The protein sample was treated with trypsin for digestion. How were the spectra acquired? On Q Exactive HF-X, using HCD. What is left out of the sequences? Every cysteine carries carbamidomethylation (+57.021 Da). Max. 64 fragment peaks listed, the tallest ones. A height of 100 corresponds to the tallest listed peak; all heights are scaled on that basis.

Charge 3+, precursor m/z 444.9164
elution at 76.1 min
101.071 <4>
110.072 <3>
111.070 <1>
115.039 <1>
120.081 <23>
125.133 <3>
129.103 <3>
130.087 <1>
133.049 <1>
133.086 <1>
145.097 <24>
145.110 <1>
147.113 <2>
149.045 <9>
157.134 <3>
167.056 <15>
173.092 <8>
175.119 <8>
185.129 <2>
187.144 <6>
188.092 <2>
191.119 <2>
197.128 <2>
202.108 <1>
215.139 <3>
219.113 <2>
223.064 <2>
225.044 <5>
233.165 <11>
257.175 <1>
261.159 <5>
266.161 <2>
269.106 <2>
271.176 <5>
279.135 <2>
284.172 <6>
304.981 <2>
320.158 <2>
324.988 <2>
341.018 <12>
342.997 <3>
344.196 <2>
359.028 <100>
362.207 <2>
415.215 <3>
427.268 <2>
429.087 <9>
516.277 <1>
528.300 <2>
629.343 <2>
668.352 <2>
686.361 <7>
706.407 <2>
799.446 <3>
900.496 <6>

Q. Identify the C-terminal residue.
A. Lysine (K)

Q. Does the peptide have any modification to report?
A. No, none to report.

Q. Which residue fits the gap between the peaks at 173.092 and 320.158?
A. Spacing 147.066 -> phenylalanine (F), residue mass 147.068.

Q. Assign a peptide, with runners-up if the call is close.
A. TAFLTLGTLMHK [0.99]

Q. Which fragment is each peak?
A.
immonium H: 110.072
immonium F: 120.081
y1-H2O: 129.103
y1-NH3: 130.087
a2: 145.097
y1: 147.113
b2: 173.092
y2-H2O: 266.161
y2: 284.172
b3: 320.158
int. FLT-H2O: 344.196
int. FLT: 362.207
y3: 415.215
b5-H2O: 516.277
y4: 528.300
y5: 629.343
y6-H2O: 668.352
y6: 686.361
y7: 799.446
y8: 900.496

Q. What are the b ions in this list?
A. b2 and b3.

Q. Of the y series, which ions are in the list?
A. y1, y2, y3, y4, y5, y6, y7 and y8.